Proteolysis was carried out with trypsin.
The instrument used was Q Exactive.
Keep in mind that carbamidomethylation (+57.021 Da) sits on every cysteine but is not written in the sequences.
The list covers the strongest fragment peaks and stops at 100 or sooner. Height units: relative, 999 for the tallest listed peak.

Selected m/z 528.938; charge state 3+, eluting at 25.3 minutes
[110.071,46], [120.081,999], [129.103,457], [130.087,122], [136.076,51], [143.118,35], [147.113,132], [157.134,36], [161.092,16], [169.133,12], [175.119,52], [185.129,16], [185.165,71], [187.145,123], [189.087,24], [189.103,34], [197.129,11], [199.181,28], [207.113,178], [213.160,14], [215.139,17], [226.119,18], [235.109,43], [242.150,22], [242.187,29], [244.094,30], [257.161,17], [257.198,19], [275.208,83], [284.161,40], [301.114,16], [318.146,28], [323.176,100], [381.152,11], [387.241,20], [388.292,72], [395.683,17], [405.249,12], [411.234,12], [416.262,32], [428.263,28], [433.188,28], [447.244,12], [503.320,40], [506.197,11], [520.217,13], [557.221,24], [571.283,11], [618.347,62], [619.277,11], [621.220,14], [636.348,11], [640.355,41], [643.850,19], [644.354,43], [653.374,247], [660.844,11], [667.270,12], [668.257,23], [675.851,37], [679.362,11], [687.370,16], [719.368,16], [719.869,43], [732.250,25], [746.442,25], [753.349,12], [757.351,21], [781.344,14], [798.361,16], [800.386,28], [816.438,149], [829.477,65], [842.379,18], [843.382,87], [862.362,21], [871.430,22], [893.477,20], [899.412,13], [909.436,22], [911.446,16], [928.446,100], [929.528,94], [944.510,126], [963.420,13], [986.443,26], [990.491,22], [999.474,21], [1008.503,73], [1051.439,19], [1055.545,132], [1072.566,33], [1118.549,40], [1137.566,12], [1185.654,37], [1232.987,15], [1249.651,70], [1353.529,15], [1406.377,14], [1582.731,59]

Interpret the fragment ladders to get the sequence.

Neutral precursor mass: 1583.792 Da, from m/z 528.938 at charge 3+.

From a start of water plus a proton (19.018), the y ions read from the C-terminal end:
y1 147.113: +128.095 = K
y2 275.208: +128.095 = K
y3 388.292: +113.084 = L/I
y4 503.320: +115.028 = D
y5 618.347: +115.027 = D
y6 746.442: +128.095 = K
y7 893.477: +147.035 = M(+15.99)
y8 1008.503: +115.026 = D
y10 1249.651: +241.148 = a gap consistent with L/I + Q
From the last y ion to the intact peptide (MH+): 335.15 = unidentified residues

Sequence with mass gaps: [gap 335.15][gap 241.148]DM(ox)KDDLKK. L is written for L/I.

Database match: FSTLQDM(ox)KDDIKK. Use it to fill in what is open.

335.15 Da is FST, whose residues add up to 335.148.
241.148 Da is LQ, whose residues add up to 241.143.
The peptide's calculated mass is 1583.787 Da.

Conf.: confident, 99%
Explained peaks: 120.08 (imm(F)) | 129.10 (y1-H2O) | 207.11 (a2) | 147.11 (y1) | 944.51 (y8-CH4SO) | 130.09 (y1-NH3) | 275.21 (y2) | 1008.50 (y8) | 388.29 (y3) | 1249.65 (y10) | 829.48 (y7-CH4SO) | 618.35 (y5) | 235.11 (b2) | 1118.55 (y9-H2O) | 503.32 (y4) | 1185.65 (y10-CH4SO) | 675.85 (y11++) | 1072.57 (y9-CH4SO) | 318.15 (b3-H2O) | 746.44 (y6) | 990.49 (y8-H2O) | 893.48 (y7) | 643.85 (y11-CH4SO++) | 257.20 (y2-H2O) | 687.37 (y12-CH4SO++) | 719.37 (y12++) | 447.24 (y7++)
Probably mixed in: KLYPQPGVR (2+), giving 175.12 (y1) | 242.19 (b2) | 405.25 (b3) | 428.26 (y4) | 653.37 (y6) | 816.44 (y7) | 929.53 (y8)